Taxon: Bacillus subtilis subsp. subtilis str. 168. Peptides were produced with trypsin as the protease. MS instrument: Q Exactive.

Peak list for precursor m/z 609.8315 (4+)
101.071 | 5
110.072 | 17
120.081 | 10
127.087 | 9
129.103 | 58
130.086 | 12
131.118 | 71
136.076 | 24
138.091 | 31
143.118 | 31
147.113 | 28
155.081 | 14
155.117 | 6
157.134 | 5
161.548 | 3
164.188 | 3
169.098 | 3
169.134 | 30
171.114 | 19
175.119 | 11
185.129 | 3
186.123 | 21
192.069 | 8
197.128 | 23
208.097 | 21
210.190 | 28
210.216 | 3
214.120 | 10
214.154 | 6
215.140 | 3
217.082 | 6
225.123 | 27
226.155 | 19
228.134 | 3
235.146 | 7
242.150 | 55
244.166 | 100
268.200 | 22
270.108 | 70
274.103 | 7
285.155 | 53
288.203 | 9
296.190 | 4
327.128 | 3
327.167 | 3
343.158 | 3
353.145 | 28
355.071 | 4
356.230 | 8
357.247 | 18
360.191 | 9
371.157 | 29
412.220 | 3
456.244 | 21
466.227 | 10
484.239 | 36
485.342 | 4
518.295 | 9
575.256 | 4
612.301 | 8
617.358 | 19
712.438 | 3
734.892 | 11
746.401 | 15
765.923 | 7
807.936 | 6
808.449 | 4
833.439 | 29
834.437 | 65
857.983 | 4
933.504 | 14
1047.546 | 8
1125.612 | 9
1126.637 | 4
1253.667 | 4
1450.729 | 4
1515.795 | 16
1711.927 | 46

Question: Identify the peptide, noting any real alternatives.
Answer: LQPGDTLPVYVQHNQNFKLPK [secure, 99%]

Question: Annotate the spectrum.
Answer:
y1: 147.113
y2: 244.166
y3: 357.247
y4: 485.342
y9: 1125.612
y10: 1253.667
y12: 1515.795
y13++: 807.936
y14: 1711.927
b2: 242.150
b6: 612.301
y1-H2O: 129.103
y1-NH3: 130.086
y2-H2O: 226.155
b2-NH3: 225.123
a2: 214.154
internal PGD: 270.108
internal GDT: 274.103
internal PVY: 360.191
internal PGDT: 371.157
internal PGDTL: 484.239
imm Q: 101.071
imm H: 110.072
imm F: 120.081
imm Y: 136.076

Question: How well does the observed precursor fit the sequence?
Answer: m/z (calc) = 609.8313; error = +0.3 ppm.

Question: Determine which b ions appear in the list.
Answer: b2 and b6.